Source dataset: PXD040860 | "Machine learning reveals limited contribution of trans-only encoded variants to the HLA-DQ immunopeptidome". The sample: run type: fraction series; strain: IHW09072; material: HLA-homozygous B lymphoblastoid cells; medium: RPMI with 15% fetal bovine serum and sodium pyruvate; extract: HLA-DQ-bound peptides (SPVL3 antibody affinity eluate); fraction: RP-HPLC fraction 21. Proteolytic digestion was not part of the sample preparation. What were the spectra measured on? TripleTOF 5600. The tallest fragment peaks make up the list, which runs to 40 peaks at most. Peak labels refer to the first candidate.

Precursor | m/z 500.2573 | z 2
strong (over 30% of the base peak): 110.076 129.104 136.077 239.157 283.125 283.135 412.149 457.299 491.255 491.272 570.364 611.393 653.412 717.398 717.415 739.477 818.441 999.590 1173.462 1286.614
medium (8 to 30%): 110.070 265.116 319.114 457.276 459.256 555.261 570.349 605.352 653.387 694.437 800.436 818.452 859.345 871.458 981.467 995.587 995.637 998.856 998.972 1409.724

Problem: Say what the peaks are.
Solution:
- 136.08: Y immonium
- 265.12: y2-H2O
- 283.13: y2
- 412.15: y3-H2O
- 457.28: b5
- 491.26: parent-H2O++
- 570.36: b6
- 717.40: b7
- 800.44: b8-H2O
- 818.44: b8
- 871.46: y7

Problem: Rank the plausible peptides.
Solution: GAKISIM(ox)TY, probability 99%

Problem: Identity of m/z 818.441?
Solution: Peak at m/z 818.441, assigned b8: the first 8 residues (GAKISIMT), charge 1+.

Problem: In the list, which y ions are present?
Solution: y2 and y7.

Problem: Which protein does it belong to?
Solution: DNA dC->dU-editing enzyme APOBEC-3G (APOBEC3G, Q9HC16), residues 332 to 340.